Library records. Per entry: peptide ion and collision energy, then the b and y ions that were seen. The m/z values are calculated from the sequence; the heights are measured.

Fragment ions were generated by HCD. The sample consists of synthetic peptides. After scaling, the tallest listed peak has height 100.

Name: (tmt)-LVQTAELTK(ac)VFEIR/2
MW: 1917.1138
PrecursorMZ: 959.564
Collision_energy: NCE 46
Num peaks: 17
175.1190 57 y1
288.2030 51 y2
343.2543 100 b1
417.2456 7 y3
442.3227 38 b2
564.3140 6 y4
570.3813 25 b3
663.3824 4 y5
671.4290 17 b4
742.4661 13 b5
833.4880 4 y6
871.5087 21 b6
872.5084 8 b13++
934.5356 2 y7
984.5927 4 b7
1047.6198 3 y8
1085.6404 3 b8

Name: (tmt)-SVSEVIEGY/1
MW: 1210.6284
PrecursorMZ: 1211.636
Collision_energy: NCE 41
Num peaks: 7
182.0812 2 y1
317.2022 53 b1
416.2707 31 b2
503.3027 50 b3
632.3453 100 b4
731.4137 18 b5
844.4977 2 b6

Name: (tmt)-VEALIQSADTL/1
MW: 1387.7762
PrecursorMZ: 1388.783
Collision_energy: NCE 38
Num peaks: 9
233.1496 1 y2
329.2386 25 b1
458.2812 64 b2
529.3184 100 b3
642.4024 90 b4
755.4865 27 b5
883.5450 12 b6
970.5771 4 b7
1156.6411 4 b9

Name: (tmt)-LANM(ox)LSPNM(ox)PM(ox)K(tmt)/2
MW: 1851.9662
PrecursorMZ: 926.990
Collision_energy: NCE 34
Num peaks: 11
343.2543 100 b1
376.2757 78 y1
414.2914 67 b2
528.3343 78 b3
620.3639 67 y3
675.3697 44 b4
788.4538 44 b5
875.4858 67 b6
978.4950 22 y6
1065.5270 11 y7
1086.5815 11 b8